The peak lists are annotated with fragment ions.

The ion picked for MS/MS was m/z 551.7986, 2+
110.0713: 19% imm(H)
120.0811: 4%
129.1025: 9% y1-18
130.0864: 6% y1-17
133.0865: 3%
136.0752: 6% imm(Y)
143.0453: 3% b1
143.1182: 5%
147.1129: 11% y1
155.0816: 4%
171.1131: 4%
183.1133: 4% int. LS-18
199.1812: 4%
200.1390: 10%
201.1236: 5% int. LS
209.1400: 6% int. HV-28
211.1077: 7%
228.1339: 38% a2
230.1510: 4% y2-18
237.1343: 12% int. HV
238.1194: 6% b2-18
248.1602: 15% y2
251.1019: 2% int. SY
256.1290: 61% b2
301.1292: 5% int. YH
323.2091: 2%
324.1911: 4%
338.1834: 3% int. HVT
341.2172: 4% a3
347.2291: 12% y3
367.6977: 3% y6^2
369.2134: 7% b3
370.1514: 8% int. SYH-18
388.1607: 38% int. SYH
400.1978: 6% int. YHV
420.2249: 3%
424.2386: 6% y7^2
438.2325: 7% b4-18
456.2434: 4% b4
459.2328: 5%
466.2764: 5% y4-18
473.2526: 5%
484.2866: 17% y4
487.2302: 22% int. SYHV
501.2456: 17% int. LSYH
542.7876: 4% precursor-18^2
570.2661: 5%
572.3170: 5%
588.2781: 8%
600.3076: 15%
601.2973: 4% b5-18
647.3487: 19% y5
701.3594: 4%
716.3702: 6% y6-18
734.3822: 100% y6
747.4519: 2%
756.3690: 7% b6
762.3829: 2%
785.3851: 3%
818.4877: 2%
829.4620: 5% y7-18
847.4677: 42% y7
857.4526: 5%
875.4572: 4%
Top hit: (fo)-NLLSYHVTK
ID confidence: 90%
Runners-up: nothing close
Chemical formula: C50H79N13O15
Mass error: +0.7 ppm
Matched intensity: 83%
Bonds covered: 8 of 8
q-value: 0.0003
Organism: Saccharomyces cerevisiae
Neutral mass: 1101.583 Da
Order not shown by the fragments: none

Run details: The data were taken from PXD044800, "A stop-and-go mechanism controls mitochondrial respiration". The origin of the sample is Saccharomyces cerevisiae. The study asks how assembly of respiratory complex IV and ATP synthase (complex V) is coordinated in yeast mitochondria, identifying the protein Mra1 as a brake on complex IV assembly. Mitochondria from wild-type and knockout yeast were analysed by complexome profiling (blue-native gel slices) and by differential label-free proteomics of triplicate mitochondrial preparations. Protease: trypsin. MS used: Orbitrap Exploris 480.